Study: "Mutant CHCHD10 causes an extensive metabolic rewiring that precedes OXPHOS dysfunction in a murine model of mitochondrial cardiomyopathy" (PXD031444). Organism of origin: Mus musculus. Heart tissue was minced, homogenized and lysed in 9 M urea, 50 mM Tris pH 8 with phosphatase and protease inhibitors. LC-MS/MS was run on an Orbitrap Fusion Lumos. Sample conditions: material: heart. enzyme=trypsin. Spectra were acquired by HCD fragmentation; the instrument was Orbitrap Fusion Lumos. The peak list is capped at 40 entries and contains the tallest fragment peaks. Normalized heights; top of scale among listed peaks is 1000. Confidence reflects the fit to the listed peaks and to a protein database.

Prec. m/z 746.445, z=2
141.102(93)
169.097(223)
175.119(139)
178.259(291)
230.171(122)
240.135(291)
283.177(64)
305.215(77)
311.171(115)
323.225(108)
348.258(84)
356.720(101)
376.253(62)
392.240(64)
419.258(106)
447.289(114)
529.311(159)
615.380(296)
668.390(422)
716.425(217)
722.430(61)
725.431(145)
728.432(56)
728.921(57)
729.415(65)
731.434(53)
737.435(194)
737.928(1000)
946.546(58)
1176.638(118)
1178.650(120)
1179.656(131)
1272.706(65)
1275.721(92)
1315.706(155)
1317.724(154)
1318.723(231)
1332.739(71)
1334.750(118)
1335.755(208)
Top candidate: (tmtpro)-NIFQRPLGSR
Conf.: strong
Modified residues: a TMTpro tag on the N-terminus
Chemical formula: C60[13C]7H111N19[15N]2O17
Calculated monoisotopic mass: 1490.8642 Da
Intensity explained: 34%
Bond coverage: 3 of 9
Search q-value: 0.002
Protein: Collagen alpha-3(VI) chain (Col6a3, E9PWQ3)
Protein positions: 1319-1328
Species: Mus musculus
Measured neutral mass: 1490.875 Da
Marked peaks:
- 175.119: y(1)
- 305.215: cleaved tag
- 419.258: b(1)
- 529.311: y(5)
- 668.390: y(6)-17
- 737.435: precursor-18^2
- 737.928: precursor-17^2
- 946.546: b(5)-17